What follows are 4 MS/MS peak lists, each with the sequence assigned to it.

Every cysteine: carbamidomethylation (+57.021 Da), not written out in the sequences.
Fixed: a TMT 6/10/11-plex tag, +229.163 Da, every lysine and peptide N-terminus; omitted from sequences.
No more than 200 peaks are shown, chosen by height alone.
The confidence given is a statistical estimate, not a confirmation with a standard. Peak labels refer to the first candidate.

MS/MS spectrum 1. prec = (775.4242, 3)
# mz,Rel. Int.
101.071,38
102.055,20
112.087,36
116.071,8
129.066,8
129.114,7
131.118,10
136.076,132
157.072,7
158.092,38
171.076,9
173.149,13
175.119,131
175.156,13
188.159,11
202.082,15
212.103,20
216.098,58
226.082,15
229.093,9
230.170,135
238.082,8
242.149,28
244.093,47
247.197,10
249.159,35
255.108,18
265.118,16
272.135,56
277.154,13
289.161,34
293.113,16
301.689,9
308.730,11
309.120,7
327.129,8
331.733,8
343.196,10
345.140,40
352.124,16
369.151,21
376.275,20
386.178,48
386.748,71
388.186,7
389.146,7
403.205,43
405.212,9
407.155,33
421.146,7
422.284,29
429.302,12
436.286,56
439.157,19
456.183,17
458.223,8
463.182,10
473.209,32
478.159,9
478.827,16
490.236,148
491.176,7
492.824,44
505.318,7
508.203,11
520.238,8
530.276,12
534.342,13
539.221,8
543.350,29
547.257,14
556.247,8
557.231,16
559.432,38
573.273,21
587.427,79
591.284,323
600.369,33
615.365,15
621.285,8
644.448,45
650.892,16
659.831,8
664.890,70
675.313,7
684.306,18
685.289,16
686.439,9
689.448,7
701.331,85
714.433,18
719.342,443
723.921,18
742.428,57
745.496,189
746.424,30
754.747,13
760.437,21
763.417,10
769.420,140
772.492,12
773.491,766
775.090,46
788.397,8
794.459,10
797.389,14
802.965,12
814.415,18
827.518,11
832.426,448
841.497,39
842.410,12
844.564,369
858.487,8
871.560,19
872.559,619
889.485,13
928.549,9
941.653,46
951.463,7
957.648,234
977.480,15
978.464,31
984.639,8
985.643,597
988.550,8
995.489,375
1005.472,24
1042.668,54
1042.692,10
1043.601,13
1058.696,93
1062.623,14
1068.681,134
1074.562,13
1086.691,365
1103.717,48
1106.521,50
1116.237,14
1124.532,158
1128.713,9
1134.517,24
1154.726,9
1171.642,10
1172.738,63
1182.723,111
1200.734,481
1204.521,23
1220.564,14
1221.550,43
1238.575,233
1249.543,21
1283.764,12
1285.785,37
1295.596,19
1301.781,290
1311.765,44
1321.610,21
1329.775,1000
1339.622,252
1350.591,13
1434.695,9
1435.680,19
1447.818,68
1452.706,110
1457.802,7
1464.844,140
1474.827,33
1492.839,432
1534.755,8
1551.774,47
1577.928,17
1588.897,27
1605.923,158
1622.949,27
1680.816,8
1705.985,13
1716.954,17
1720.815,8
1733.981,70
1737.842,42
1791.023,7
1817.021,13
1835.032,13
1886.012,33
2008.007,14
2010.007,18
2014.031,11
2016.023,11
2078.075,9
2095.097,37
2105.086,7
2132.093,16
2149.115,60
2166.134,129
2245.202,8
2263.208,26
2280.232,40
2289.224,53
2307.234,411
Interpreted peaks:
y1 175.12
y2 289.16
y3 403.21
y4 490.24
y5 591.28
y6 719.34
y7 832.43
y8 995.49
y9 1124.53
y10 1238.58
y11 1339.62
y12 1452.71
y13 1551.77
y14 1680.82
y15 1737.84
b1 587.43
b2 644.45
b3 773.49
b4 872.56
b5 985.64
b6 1086.69
b7 1200.73
b8 1329.78
b9 1492.84
b10 1605.92
b11 1733.98
b12 1835.03
y1-NH3 158.09
y2-NH3 272.14
y3-NH3 386.18
y4-NH3 473.21
y5-H2O 573.27
y6-H2O 701.33
y7-H2O 814.42
y8-H2O 977.48
y8-NH3 978.46
y9-H2O 1106.52
y10-H2O 1220.56
y10-NH3 1221.55
y11-H2O 1321.61
y12-H2O 1434.70
y12-NH3 1435.68
y13-NH3 1534.76
y15-NH3 1720.82
b6-H2O 1068.68
b7-H2O 1182.72
b8-H2O 1311.77
b9-H2O 1474.83
b10-NH3 1588.90
b10-H2O(2+) 794.46
b11-NH3 1716.95
b11-H2O(2+) 858.49
b12-H2O 1817.02
a1 559.43
a3 745.50
a4 844.56
a5 957.65
a6 1058.70
a7 1172.74
a8 1301.78
a9 1464.84
a10 1577.93
a11 1705.99
p-H2O(3+) 769.42
SN internal 202.08
TN internal 216.10
NE-H2O internal 226.08
NN internal 229.09
LQ internal 242.15
NE internal 244.09
YL-CO internal 249.16
EY-CO internal 265.12
YL internal 277.15
EY internal 293.11
TNE-H2O internal 327.13
LQT internal 343.20
TNE internal 345.14
NEY-H2O internal 389.15
YLQ internal 405.21
NEY internal 407.16
LTNE internal 458.22
TNEY internal 508.20
NEYL internal 520.24
imm(Q) 101.07
imm(E) 102.06
imm(R-NH3) 112.09
imm(R) 129.11
imm(Y) 136.08
whole tag 230.17
Interpretation: KGEVLTNEYLQTSNNR
Probability: 99%
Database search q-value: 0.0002

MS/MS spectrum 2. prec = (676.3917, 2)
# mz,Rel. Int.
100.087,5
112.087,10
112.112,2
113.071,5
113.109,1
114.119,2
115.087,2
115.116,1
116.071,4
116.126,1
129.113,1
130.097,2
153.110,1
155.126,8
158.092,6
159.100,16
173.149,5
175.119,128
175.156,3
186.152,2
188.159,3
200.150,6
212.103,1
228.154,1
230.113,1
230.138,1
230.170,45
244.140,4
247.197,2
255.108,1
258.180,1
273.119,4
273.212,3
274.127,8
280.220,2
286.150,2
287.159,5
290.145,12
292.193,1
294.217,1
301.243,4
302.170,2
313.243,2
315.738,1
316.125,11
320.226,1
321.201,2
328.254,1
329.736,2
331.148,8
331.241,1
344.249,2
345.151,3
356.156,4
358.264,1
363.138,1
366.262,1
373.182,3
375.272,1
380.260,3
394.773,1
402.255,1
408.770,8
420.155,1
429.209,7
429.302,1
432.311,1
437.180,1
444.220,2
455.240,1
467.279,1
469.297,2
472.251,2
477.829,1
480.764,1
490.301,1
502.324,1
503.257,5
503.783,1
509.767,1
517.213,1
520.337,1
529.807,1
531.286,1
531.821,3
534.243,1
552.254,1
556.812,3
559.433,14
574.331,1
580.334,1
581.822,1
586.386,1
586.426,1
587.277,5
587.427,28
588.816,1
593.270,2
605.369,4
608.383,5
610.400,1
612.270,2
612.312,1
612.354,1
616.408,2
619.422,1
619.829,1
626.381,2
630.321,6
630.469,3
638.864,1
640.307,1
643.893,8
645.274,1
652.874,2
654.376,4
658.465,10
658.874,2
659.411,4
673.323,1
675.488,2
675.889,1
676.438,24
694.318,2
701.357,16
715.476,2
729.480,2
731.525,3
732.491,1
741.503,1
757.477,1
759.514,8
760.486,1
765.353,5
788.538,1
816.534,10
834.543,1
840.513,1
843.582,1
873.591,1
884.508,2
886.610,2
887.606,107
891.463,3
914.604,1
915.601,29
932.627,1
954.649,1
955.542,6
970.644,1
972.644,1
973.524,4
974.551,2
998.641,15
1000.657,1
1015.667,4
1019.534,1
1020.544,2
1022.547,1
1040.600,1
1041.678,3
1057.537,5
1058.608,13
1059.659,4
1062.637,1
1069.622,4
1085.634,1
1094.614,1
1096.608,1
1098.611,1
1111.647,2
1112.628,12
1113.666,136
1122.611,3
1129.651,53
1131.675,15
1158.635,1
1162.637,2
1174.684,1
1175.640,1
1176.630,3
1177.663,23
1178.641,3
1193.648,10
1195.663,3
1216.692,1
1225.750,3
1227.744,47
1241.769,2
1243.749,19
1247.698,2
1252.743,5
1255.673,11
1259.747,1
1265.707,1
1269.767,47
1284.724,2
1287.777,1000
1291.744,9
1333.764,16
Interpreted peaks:
y1 175.12
y2 290.15
y3 437.18
y5 593.27
y6 694.32
y7 765.35
b1 587.43
b2 658.47
b3 759.51
b4 816.53
b4(2+) 408.77
b5 915.60
b6 1062.64
b6(2+) 531.82
b7 1177.66
y1-NH3 158.09
y2-NH3 273.12
y3-CH4SO 373.18
y3-NH3 420.16
y4-CH4SO 472.25
y6-CH4SO 630.32
y7-CH4SO 701.36
b3-H2O 741.50
b6-CH4SO 998.64
b7-CH4SO 1113.67
b7-H2O(2+) 580.33
a1 559.43
a2 630.47
a4 788.54
a5 887.61
imm(R-NH3) 112.09
imm(R) 129.11
whole tag 230.17
Interpretation: KATGVM(ox)DR
Probability: 90%
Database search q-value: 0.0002; Species: Staphylococcus aureus

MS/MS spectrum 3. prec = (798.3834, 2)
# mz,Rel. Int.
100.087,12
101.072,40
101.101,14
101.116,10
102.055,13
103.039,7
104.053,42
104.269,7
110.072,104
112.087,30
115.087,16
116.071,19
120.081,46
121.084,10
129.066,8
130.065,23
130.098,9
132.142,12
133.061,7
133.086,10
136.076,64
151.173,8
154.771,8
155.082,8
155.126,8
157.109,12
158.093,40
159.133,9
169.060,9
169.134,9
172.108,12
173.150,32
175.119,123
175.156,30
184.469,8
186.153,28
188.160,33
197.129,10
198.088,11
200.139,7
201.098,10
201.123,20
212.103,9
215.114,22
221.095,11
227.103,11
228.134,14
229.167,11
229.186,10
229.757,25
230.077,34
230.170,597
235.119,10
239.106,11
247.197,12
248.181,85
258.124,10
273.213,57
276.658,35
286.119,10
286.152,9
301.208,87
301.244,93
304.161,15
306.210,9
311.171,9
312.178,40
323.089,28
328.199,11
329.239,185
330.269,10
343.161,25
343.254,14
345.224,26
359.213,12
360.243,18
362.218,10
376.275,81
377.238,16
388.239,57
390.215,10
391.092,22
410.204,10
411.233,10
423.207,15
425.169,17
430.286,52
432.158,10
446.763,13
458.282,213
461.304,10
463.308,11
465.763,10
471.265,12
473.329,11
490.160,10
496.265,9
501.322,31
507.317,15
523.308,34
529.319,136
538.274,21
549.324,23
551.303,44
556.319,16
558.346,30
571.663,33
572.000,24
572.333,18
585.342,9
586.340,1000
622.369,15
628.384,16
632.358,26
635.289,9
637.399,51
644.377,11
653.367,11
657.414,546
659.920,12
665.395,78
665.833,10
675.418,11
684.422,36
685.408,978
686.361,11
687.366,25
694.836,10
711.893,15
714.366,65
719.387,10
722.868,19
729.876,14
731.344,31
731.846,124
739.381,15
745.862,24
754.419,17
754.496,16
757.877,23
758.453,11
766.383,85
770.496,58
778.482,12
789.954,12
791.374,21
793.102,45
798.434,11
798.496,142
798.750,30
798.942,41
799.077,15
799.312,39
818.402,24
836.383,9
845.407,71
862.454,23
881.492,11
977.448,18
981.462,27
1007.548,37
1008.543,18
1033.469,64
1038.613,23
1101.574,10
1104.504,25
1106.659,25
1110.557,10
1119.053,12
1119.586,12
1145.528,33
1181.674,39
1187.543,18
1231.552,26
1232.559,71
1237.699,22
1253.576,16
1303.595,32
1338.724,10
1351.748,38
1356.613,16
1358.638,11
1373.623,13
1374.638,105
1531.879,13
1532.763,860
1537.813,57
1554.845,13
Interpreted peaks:
y1 175.12
y3 345.22
b1 301.21
b2 388.24
b3 551.30
b4 714.37
b5 845.41
b7 1033.47
b8 1104.50
y1-H2O 157.11
y1-NH3 158.09
y2-NH3 215.11
y3-NH3 328.20
y6-CH4SO 556.32
y7-CH4SO 687.37
y8-CH4SO 818.40
y9-CH4SO 981.46
y11-CH4SO 1231.55
b9-CH4SO 1187.54
a1 273.21
a2 360.24
a3 523.31
p-CH4SO(2+) 766.38
imm(M) 104.05
imm(R-NH3) 112.09
imm(Y) 136.08
whole tag 230.17
Interpretation: ASYYMMGAM(ox)LGR
Probability: 90%
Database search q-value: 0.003; Species: Staphylococcus aureus

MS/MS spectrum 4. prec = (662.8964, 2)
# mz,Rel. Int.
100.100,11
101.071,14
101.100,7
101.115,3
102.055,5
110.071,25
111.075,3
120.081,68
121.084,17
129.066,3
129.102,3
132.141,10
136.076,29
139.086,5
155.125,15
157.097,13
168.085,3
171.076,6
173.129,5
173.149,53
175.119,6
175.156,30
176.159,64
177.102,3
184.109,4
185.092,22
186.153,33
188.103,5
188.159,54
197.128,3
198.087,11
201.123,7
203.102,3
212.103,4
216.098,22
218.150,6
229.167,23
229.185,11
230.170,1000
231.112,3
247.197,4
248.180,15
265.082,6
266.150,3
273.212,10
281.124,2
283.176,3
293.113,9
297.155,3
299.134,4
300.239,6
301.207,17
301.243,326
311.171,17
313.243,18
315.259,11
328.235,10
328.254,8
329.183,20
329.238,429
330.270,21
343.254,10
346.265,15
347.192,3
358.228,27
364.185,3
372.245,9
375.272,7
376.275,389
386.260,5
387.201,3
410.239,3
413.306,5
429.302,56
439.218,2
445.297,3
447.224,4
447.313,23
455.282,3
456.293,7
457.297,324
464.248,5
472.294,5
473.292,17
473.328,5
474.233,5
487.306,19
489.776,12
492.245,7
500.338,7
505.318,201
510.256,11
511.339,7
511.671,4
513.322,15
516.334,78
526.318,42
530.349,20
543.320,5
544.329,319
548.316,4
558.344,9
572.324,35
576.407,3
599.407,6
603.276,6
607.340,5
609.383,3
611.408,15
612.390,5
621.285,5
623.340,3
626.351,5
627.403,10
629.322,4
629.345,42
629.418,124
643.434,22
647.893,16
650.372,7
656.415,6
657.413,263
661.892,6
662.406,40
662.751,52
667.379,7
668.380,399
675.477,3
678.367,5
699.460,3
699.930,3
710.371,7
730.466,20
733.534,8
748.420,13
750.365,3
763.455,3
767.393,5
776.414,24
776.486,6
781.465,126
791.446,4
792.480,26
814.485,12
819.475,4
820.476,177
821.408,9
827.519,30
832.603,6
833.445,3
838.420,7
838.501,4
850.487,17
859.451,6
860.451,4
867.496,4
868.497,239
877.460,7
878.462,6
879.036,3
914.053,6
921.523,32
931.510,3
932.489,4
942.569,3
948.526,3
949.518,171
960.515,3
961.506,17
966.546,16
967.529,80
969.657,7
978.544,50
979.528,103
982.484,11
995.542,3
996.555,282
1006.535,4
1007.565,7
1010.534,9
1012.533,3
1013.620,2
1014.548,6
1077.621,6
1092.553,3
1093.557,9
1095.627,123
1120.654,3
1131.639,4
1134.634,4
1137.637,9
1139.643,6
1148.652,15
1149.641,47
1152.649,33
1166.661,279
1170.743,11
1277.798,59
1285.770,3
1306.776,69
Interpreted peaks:
y1 376.28
y2 505.32
y3 668.38
y4 781.47
y5 868.50
y6 996.56
b1 329.24
b2 457.30
b3 544.33
b4 657.41
b5 820.48
b6 949.52
y2-H2O 487.31
y3-H2O 650.37
y4-H2O 763.46
y5-H2O 850.49
y6-H2O 978.54
y6-NH3 979.53
y6-H2O(2+) 489.78
b3-H2O 526.32
b6-H2O 931.51
b6-NH3 932.49
a1 301.24
a2 429.30
a3 516.33
a4 629.42
a5 792.48
a6 921.52
SI-CO internal 173.13
QS-CO internal 188.10
QS-H2O internal 198.09
SI internal 201.12
QS internal 216.10
YE internal 293.11
QSI-H2O internal 311.17
QSI internal 329.18
SIY internal 364.19
QSIY internal 492.25
imm(Q) 101.07
imm(E) 102.06
imm(Y) 136.08
whole tag 230.17
Interpretation: VQSIYEK
Probability: 95%
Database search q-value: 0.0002; Species: Staphylococcus aureus

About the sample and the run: The sample derives from Staphylococcus aureus. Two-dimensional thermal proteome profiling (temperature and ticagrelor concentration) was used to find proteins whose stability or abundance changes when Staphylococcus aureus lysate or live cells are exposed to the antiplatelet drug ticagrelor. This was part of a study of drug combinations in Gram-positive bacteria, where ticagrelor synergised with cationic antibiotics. Peptides were generated by digestion with trypsin. Mass spectrometer used: Q Exactive.